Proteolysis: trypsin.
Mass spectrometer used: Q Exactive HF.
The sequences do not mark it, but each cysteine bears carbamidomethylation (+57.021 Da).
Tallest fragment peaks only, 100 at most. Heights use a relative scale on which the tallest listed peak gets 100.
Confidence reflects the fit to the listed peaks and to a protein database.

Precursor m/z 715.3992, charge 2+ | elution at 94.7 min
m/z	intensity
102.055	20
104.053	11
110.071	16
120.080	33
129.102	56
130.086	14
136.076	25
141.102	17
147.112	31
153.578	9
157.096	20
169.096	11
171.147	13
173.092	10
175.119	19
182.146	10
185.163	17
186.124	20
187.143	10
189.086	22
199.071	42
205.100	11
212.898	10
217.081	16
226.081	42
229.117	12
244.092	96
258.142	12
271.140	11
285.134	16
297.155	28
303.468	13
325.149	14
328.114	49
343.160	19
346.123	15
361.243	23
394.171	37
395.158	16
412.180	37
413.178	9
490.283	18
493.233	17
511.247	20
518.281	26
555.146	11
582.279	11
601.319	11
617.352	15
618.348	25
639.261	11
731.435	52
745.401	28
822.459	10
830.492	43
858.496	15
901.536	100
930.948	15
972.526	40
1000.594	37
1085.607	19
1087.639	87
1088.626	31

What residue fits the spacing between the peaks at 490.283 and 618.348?
With a residue mass of 128.059, glutamine (Q) matches the gap of 128.065.

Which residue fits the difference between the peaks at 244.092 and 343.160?
The distance between the peaks is 99.068, which fits the residue mass of valine (V), 99.068.

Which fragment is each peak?
102.06 -> a_1, 129.10 -> y_1-H2O, 130.09 -> y_1-NH3, 147.11 -> y_1, 226.08 -> b_2-H2O, 244.09 -> b_2, 258.14 -> internal-SVA, 325.15 -> b_3-H2O, 343.16 -> b_3, 361.24 -> y_3, 412.18 -> b_4-H2O, 490.28 -> y_4, 511.25 -> b_5-H2O, 582.28 -> b_6-H2O, 601.32 -> y_5-NH3, 618.35 -> y_5, 731.44 -> y_6, 830.49 -> y_7, 901.54 -> y_8, 1000.59 -> y_9, 1087.64 -> y_10

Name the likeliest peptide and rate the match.
ENVSVAVLQETIK
Confidence in the match: 99%
Looks chimeric with: DTELNLQVEIEK, 2+, precursor 715.87. Ions: 217.08 -> b_2, 346.12 -> b_3, 518.28 -> y_4, 617.35 -> y_5, 858.50 -> y_7